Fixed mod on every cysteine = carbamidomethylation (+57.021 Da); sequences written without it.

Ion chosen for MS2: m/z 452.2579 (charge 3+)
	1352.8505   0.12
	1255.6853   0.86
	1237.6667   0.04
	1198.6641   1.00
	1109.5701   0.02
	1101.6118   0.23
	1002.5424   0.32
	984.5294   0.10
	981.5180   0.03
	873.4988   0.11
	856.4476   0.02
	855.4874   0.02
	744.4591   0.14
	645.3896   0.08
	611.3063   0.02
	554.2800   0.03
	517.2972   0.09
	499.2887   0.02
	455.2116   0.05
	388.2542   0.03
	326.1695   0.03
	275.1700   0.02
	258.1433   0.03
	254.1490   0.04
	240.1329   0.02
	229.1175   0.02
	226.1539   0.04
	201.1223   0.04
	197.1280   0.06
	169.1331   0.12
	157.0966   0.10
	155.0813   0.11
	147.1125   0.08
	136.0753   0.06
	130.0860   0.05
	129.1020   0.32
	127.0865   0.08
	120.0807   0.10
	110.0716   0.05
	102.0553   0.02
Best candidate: VGPVEEVKELQK (high, 99%)
Mods: none
Theoretical neutral mass: 1353.7504 Da
Intensity explained: 91%
Marked peaks:
	1352.8505   0.12 <?>
	1255.6853   0.86 <y11>
	1237.6667   0.04 <y11-H2O>
	1198.6641   1.00 <y10>
	1109.5701   0.02 <?>
	1101.6118   0.23 <y9>
	1002.5424   0.32 <y8>
	984.5294   0.10 <y8-H2O>
	981.5180   0.03 <?>
	873.4988   0.11 <y7>
	856.4476   0.02 <?>
	855.4874   0.02 <y7-H2O>
	744.4591   0.14 <y6>
	645.3896   0.08 <y5>
	611.3063   0.02 <b6>
	554.2800   0.03 <PVEEV internal>
	517.2972   0.09 <y4>
	499.2887   0.02 <y4-H2O>
	455.2116   0.05 <PVEE internal>
	388.2542   0.03 <y3>
	326.1695   0.03 <PVE internal>
	275.1700   0.02 <y2>
	258.1433   0.03 <y2-NH3>
	254.1490   0.04 <b3>
	240.1329   0.02 <?>
	229.1175   0.02 <VE internal>
	226.1539   0.04 <a3>
	201.1223   0.04 <VE-CO internal>
	197.1280   0.06 <PV internal>
	169.1331   0.12 <PV-CO internal>
	157.0966   0.10 <b2>
	155.0813   0.11 <GP internal>
	147.1125   0.08 <y1>
	136.0753   0.06 <?>
	130.0860   0.05 <y1-NH3>
	129.1020   0.32 <a2>
	127.0865   0.08 <GP-CO internal>
	120.0807   0.10 <?>
	110.0716   0.05 <?>
	102.0553   0.02 <immonium E>

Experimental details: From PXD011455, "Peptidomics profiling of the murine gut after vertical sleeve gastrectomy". The sample was prepared from Mus musculus. Sample conditions: extract: 80% acetonitrile supernatant, HLB solid phase extraction, reduced and alkylated peptides. The samples were not digested with a protease. Note that the instrument was Q Exactive.